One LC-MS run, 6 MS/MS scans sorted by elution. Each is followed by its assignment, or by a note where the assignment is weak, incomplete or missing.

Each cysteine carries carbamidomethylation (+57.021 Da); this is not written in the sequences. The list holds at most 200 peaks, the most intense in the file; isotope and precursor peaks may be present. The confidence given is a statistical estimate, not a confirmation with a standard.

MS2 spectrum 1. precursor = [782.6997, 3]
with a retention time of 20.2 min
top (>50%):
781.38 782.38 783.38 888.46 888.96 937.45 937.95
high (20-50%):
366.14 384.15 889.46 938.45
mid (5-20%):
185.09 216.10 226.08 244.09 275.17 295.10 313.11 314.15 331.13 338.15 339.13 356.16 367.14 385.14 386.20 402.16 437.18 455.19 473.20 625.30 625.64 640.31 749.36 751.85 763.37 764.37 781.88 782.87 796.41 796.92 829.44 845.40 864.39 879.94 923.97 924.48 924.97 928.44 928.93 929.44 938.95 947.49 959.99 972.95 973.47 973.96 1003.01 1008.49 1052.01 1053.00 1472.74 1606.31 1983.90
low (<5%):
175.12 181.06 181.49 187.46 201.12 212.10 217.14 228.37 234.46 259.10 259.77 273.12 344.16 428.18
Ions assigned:
y2 +QK: 275.17
y7: 829.44
y15(2+): 845.40
y17(2+) +PS: 937.45
y18(2+) +A: 972.95
y19(2+) +A: 1008.49
y20(2+) +S: 1052.01
b2 +EN: 244.09
b3 +S: 331.13
b4 +A: 402.16
b5 +A: 473.20
b13(2+): 640.31
y3-H2O: 386.20
y15-H3PO4(2+): 796.41
y17-H3PO4(2+): 888.46
y17-H2O(2+): 928.44
y18-H3PO4(2+): 923.97
y20-H3PO4(2+): 1003.01
b2-H2O: 226.08
b3-H2O: 313.11
b4-H2O: 384.15
b5-H2O: 455.19
a2: 216.10
internal PS: 185.09
internal EE: 259.10
internal NSA: 273.12
internal NSAA: 344.16
y15-H3PO4(2+) isotope: 796.92
y17-H3PO4(2+) isotope: 888.96
y17-H3PO4(2+) 2nd isotope: 889.46
y18-H3PO4(2+) isotope: 924.48
y17-H2O(2+) isotope: 928.93
y17-H2O(2+) 2nd isotope: 929.44
y17(2+) isotope: 937.95
y17(2+) 2nd isotope: 938.45
y17(2+) 3rd isotope: 938.95
ID: ENSAAPSPGRPQSAS[+79.9663]PAKEEQK
Probability correct: 0.85
Competing matches: nothing close
Organism: Mus musculus | Residues the ladder does not order: E1-N2, P6-S7, P8-S13, A14-S15, P16-E20, Q21-K22

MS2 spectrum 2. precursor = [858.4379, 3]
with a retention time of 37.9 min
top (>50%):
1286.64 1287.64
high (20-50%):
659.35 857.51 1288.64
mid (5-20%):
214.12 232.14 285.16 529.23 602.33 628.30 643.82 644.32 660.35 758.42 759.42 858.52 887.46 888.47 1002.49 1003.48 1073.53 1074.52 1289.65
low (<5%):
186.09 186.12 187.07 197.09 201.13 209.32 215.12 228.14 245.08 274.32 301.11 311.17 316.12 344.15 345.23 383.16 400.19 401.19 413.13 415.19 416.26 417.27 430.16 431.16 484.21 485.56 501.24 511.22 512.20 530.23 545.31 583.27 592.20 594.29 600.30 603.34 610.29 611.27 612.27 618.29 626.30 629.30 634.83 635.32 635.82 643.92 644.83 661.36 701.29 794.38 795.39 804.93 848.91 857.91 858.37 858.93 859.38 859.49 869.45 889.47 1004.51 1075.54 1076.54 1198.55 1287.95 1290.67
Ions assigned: none made
ID: no reliable match

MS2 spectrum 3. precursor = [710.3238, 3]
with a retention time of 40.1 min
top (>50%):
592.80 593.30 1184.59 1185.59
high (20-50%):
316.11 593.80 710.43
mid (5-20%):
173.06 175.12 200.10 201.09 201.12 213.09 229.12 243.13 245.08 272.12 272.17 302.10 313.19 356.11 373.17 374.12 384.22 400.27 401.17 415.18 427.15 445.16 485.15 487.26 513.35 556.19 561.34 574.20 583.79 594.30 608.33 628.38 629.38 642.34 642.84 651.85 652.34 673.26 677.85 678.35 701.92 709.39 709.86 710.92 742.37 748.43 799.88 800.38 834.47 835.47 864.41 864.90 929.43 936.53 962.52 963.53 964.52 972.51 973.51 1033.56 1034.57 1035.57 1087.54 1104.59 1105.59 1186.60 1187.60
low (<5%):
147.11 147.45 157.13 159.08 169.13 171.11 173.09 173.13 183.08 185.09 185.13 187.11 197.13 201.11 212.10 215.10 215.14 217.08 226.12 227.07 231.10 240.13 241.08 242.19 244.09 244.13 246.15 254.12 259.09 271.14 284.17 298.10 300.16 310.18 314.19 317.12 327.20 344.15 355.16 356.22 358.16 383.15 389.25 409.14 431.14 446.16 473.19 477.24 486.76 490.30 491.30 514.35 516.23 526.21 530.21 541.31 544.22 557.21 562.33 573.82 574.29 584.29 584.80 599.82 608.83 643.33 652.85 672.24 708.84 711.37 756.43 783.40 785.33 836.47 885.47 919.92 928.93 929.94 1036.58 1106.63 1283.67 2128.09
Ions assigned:
y1 +R: 175.12
y2 +P: 272.17
y3 +K: 400.27
y4 +I: 513.35
y5 +D: 628.38
y6 +Q: 756.43
y7 +E: 885.47
y8 +S: 972.51
y8(2+): 486.76
y9 +D: 1087.54
y10 +P: 1184.59
y10(2+): 592.80
y11 +V: 1283.67
y11(2+): 642.34
y12(2+) +A: 677.85
y13(2+) +E: 742.37
y14(2+) +D: 799.88
y15(2+) +E: 864.41
y16(2+) +E: 928.93
b2 +GD: 173.06
b3 +V: 272.12
b4 +E: 401.17
b5 +E: 530.21
y10-H2O(2+): 583.79
y10-NH3(2+): 584.29
y16-H2O(2+): 919.92
b3-H2O: 254.12
b4-H2O: 383.15
a3: 244.13
a4: 373.17
internal VP-CO: 169.13
internal AV: 171.11
internal EA-CO: 173.09
internal EA-H2O: 183.08
internal PD-CO: 185.09
internal DV-CO: 187.11
internal VP: 197.13
internal EA: 201.09
internal VE-CO: 201.12
internal PD: 213.09
internal DV: 215.10
internal SE: 217.08
internal ED-H2O: 227.07
internal VE: 229.12
internal EE-CO: 231.10
internal EE-H2O: 241.08
internal IK: 242.19
internal QD: 244.09
internal ED: 245.08
internal EE: 259.09
internal DEA-H2O: 298.10
internal EAV: 300.16
internal DEA: 316.11
internal DVE: 344.15
internal EED-H2O: 356.11
internal VEE: 358.16
internal EED: 374.12
internal DEAV: 415.18
internal EDEA: 445.16
internal DVEE: 473.19
internal DEA isotope: 317.12
internal EDEA isotope: 446.16
y8(2+) isotope: 487.26
y4 isotope: 514.35
y10-NH3(2+) isotope: 584.80
y10(2+) isotope: 593.30
y10(2+) 2nd isotope: 593.80
y10(2+) 3rd isotope: 594.30
y5 isotope: 629.38
y11(2+) isotope: 642.84
y11(2+) 2nd isotope: 643.33
y12(2+) isotope: 678.35
y14(2+) isotope: 800.38
y16(2+) isotope: 929.43
y16(2+) 2nd isotope: 929.94
y10 isotope: 1185.59
y10 2nd isotope: 1186.60
y10 3rd isotope: 1187.60
ID: GDVEEDEAVPDSEQDIKPR isolated at M+1
Probability correct: 0.90
Competing matches: nothing close
Organism: Mus musculus | Residues the ladder does not order: G1-D2

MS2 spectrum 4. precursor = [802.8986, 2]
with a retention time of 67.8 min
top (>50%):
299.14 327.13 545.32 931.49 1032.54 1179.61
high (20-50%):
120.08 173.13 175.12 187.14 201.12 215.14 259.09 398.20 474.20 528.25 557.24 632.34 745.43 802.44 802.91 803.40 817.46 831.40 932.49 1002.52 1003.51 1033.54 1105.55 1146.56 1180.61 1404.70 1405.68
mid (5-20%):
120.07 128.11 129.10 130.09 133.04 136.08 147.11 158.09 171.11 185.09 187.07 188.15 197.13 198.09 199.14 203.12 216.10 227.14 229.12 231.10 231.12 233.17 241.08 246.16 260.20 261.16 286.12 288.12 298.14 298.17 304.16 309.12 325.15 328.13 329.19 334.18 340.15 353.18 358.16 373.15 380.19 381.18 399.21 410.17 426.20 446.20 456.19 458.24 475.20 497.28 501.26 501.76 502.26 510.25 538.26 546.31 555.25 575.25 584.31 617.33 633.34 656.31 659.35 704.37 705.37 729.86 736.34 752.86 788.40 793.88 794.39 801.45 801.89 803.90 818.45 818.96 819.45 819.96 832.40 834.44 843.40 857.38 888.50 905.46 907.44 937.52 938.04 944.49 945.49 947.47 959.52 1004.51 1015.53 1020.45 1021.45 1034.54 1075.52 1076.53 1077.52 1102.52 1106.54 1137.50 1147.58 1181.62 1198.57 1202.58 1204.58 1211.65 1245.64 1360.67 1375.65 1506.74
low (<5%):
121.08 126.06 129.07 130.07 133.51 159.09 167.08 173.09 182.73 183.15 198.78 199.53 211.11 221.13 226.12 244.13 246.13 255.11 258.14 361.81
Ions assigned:
y1 +K: 147.11
y2 +I: 260.20
y5 +PGM: 545.32
y6 +S: 632.34
y7 +I: 745.43
y9 +GE: 931.49
y10 +T: 1032.54
y11 +F: 1179.61
b2 +VT: 201.12
b3 +N[-17.0265]: 298.14
b5 +GA: 426.20
y1-H2O: 129.10
y1-NH3: 130.09
b6-H2O: 555.25
b7-H2O: 656.31
a2: 173.13
a5: 398.20
prec-NH3(2+): 794.39
prec(2+): 802.91
internal PGM: 286.12
internal ISP: 298.17
internal TN[-17.0265]GA: 327.13
internal SPGM: 373.15
imm. F: 120.08
imm. F isotope: 121.08
internal TN[-17.0265]GA isotope: 328.13
a5 isotope: 399.21
y6 isotope: 633.34
y9 isotope: 932.49
y10 isotope: 1033.54
y10 2nd isotope: 1034.54
y11 isotope: 1180.61
ID: VTN[-17.0265]GAFTGEISPGMIK
Probability correct: 0.75
Competing matches: nothing close

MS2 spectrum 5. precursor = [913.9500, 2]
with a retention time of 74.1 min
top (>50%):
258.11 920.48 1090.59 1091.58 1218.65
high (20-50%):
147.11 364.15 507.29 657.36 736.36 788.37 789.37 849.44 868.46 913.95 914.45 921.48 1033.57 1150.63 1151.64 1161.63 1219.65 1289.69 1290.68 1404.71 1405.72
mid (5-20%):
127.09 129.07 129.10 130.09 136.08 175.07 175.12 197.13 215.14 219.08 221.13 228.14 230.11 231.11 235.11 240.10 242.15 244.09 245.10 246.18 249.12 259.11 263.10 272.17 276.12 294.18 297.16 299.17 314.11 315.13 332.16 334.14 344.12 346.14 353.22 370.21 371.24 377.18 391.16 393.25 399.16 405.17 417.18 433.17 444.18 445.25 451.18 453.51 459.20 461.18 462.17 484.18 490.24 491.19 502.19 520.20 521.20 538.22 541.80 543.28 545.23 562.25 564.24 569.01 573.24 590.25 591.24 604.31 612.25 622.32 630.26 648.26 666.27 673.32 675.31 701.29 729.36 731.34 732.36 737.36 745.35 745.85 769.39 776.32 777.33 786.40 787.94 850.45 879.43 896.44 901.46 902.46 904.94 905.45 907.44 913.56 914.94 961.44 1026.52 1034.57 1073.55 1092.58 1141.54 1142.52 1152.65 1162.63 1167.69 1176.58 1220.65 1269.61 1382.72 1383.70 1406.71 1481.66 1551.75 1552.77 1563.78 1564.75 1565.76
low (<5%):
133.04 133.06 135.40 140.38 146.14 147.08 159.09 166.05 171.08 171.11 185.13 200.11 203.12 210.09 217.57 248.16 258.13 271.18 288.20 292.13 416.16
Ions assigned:
y1 +K: 147.11
y2 +V: 246.18
y3 +F: 393.25
y4 +N: 507.29
y5 +D: 622.32
y6 +N: 736.36
y7 +L: 849.44
y8 +A: 920.48
y9 +I: 1033.57
y10 +G: 1090.59
y11 +A: 1161.63
y12 +G: 1218.65
y13 +A: 1289.69
y14 +D: 1404.71
b2 +SS: 175.07
b3 +T: 276.12
b5 +FD: 538.22
b7 +AG: 666.27
y1-H2O: 129.10
y1-NH3: 130.09
y5-H2O: 604.31
y10-NH3: 1073.55
b3-H2O: 258.11
b4-H2O: 405.17
b5-H2O: 520.20
b6-H2O: 591.24
b7-H2O: 648.26
b9-H2O: 776.32
a2: 147.08
prec-H2O(2+): 904.94
prec-NH3(2+): 905.45
prec(2+): 913.95
internal AG: 129.07
internal GI: 171.11
internal IA: 185.13
internal TF-CO: 221.13
internal LN: 228.14
internal TF-H2O: 231.11
internal FD-CO: 235.11
internal AGI: 242.15
internal DAG: 244.09
internal TF: 249.12
internal FD: 263.10
internal ALN: 299.17
internal DAGA: 315.13
internal FDA: 334.14
internal NDN: 344.12
internal TFD-H2O: 346.14
internal TFD: 364.15
internal FDAG: 391.16
internal STFD: 451.18
b3-H2O isotope: 259.11
b9-H2O isotope: 777.33
y7 isotope: 850.45
prec(2+) isotope: 914.45
y8 isotope: 921.48
y9 isotope: 1034.57
y11 isotope: 1162.63
y12 isotope: 1219.65
y14 isotope: 1405.72
y14 2nd isotope: 1406.71
ID: SSTFDAGAGIALNDNFVK
Probability correct: 0.99
Competing matches: nothing close
Residues the ladder does not order: none

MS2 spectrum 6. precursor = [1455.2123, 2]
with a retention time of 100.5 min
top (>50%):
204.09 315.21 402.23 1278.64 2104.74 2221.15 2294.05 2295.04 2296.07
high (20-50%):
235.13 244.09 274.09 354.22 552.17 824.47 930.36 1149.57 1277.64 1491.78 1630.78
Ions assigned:
y3 +PAK: 315.21
y4 +S: 402.23
y12: 1277.64
y14 +TI: 1491.78
y21: 2294.05
b8: 824.47
b15: 1630.78
y12 isotope: 1278.64
y21 isotope: 2295.04
ID: SLVQDAPLSDCTETIEGLAEQTFSPAK isolated at M+2
Probability correct: 0.60
Competing matches: nothing close

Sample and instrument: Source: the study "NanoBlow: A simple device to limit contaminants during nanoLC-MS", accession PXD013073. Sample origin: Mus musculus. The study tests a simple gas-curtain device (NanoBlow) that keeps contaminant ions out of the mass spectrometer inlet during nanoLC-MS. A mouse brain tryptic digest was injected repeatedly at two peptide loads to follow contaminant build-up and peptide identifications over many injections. The sample: material: brain tryptic digest; dose: 100 ng peptide injected. Enzyme: trypsin. The instrument in this experiment was Q Exactive; ions were fragmented by HCD.